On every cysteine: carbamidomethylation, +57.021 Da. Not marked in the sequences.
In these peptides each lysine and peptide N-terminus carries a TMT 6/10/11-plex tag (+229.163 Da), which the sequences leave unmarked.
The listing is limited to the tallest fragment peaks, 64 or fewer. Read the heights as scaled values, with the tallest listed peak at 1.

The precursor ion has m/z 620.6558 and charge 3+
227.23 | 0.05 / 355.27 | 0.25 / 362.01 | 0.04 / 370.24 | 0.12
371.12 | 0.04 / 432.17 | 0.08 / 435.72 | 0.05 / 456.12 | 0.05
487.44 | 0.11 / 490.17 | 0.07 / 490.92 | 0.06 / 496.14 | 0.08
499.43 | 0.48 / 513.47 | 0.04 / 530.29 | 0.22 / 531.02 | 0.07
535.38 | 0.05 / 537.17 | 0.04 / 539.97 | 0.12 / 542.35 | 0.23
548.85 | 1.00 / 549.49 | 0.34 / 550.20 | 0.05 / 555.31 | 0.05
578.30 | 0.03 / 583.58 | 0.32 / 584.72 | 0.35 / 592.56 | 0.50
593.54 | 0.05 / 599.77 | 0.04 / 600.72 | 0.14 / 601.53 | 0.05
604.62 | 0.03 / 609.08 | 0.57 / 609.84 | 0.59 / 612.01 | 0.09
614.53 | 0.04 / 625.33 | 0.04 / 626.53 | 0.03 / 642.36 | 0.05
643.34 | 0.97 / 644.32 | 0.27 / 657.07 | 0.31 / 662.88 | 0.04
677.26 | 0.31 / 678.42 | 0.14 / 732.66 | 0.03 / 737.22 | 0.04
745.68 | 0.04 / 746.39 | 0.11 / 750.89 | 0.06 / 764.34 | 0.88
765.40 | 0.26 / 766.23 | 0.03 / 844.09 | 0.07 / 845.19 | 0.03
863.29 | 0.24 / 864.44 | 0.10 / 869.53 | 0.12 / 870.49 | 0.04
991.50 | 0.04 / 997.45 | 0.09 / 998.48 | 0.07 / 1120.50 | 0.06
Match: QALTPEQVSFCTIH (confident)
Modifications: only the fixed ones; Molecular formula: C79[13C]4H131N20[15N]O25S; Error: +0.3 ppm; Explained intensity: 70%; Bond coverage: 9 of 13; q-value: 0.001; Protein match: Spectrin alpha chain, erythrocytic 1 (Spta1, P08032); Observed mass: 1858.946 Da; Cleavage: one end was not made by the enzyme
Ions assigned: 548.85: b8²⁺; 643.34: b4; 764.34: y6; 609.08: y10²⁺; 592.56: b9²⁺; 499.43: b7²⁺; 583.58: b9-H2O²⁺; 677.26: y5; 657.07: b10-H2O²⁺; 644.32: b4 13C; 765.40: y6 13C; 863.29: y7; 542.35: b3; 530.29: y4; 678.42: y5 13C; 869.53: b6; 370.24: y3; 539.97: b8-H2O²⁺; 487.44: y8-H2O²⁺; 864.44: y7 13C; 997.45: b7; 432.17: y7²⁺; 998.48: b7 13C; 1120.50: y9; 991.50: y8; 625.33: b4-H2O; 371.12: y3 13C; 870.49: b6 13C

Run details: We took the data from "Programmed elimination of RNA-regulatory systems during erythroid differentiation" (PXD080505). The study covers Homo sapiens and Mus musculus. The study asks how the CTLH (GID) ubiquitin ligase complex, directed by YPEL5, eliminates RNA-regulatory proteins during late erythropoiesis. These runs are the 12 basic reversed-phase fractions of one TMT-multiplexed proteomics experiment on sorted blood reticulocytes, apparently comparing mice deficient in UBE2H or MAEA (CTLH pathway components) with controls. Sample conditions: material: sorted blood reticulocytes; method: TMT multiplexed, SPS-MS3 with FAIMS; fraction: BPRP fraction 03. Digestion enzyme: trypsin. Precursors were fragmented using CID. Fragment m/z values are accurate only to about 0.5.